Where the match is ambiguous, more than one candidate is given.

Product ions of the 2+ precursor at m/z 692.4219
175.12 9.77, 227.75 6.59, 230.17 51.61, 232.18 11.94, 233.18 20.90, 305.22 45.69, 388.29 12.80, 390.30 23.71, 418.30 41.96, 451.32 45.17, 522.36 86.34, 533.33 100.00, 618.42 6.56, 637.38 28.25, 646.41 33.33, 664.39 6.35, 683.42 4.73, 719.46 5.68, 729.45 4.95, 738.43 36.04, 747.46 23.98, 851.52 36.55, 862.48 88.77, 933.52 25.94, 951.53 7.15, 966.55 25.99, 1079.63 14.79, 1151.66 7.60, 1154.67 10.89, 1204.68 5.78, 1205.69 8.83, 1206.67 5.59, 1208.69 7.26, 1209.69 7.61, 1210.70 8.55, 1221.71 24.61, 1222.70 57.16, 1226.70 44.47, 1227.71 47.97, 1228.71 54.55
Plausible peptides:
1) [TMTpro]-LDLTDAK[TMTpro]: 99%
Mods: a TMTpro tag on the N-terminus and a TMTpro tag on K7 | Calculated monoisotopic mass: 1382.8266 Da | Bonds covered: 6 of 6 | Measured neutral mass: 1382.829 Da | Order not shown by the fragments: none
Peak assignments:
533.33,b2
862.48,b5
522.36,y2
305.22,intact tag
451.32,y1
418.30,b1
851.52,y5
738.43,y4
646.41,b3
637.38,y3
966.55,y6
933.52,b6
747.46,b4
390.30,a1
618.42,a3
719.46,a4
729.45,b4-H2O
683.42,precursor-H2O++

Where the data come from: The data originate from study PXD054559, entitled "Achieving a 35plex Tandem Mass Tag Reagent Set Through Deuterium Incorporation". The specimen is from Homo sapiens. The sample: material: cells. The protease here was trypsin. The technique used to fragment the peptides was HCD.